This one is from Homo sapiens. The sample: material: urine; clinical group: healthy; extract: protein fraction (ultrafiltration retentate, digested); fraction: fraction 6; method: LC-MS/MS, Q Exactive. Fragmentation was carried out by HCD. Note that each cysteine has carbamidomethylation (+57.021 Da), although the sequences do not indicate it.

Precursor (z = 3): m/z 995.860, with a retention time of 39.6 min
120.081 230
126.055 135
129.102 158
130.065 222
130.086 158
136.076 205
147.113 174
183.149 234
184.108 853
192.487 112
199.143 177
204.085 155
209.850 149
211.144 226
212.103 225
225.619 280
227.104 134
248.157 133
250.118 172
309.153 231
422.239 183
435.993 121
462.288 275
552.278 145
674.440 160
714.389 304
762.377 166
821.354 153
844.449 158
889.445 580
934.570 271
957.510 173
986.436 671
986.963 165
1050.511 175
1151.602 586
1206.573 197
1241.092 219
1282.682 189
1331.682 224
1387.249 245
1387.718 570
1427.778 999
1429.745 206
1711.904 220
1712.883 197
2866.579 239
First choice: NPPIFN[Deamidated]PTTYKGQVPENEANVVITTLK
Match probability: 75%
Other possibilities: NPPIFNPTTYKGQVPENEANVVITTLK isolated at M+1 - 10%
Taxon: Homo sapiens
Assignments (best match): 147.113 (y1+) | 462.288 (y4+) | 674.440 (y6+) | 1427.778 (y13+) | 714.389 (y13++) | 1711.904 (y16+) | 1151.602 (y21++) | 1282.682 (y23++) | 1387.718 (y25++) | 212.103 (b2+) | 309.153 (b3+) | 422.239 (b4+) | 1331.682 (b12+) | 129.102 (y1-H2O+) | 130.086 (y1-NH3+) | 552.278 (b5-NH3+) | 184.108 (a2+) | 183.149 (internal PI-CO) | 199.143 (internal VV) | 211.144 (internal PI) | 227.104 (internal PE) | 120.081 (imm. F) | 136.076 (imm. Y)